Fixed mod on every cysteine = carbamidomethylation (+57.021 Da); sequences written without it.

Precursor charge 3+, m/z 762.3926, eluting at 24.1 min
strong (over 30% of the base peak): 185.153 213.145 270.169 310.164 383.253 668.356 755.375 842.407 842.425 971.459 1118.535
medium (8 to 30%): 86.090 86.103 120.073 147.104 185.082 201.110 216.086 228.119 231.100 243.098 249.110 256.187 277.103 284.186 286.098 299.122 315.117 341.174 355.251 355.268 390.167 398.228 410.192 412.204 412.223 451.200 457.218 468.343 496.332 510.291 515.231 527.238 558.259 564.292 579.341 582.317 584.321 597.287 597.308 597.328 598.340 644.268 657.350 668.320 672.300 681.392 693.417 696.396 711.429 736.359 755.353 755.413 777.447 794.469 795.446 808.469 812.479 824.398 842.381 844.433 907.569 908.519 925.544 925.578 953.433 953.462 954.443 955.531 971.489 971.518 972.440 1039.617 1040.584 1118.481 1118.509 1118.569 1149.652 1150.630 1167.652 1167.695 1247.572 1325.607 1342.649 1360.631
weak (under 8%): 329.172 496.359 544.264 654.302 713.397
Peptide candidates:
1. TINIINTVLGQFESSASSLYK - 0.90
Chemical formula: C102H165N25O34
Calculated monoisotopic mass: 2284.1951 Da
Share of listed intensity explained: 23%
Bonds covered: 7 of 20
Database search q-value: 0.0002
Precursor neutral mass: 2284.156 Da
Order not fixed by the main ion series: T1-G10, S18-K21
Fragment assignments: [(510.291, "y4"), (597.328, "y5"), (668.356, "y6"), (842.425, "y8"), (971.459, "y9"), (1118.535, "y10"), (1039.617, "b10"), (1167.652, "b11"), (953.462, "y9-18"), (954.443, "y9-17"), (1149.652, "b11-18"), (1150.630, "b11-17")]

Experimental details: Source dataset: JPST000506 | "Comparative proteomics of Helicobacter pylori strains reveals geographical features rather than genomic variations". Protein cleavage by trypsin.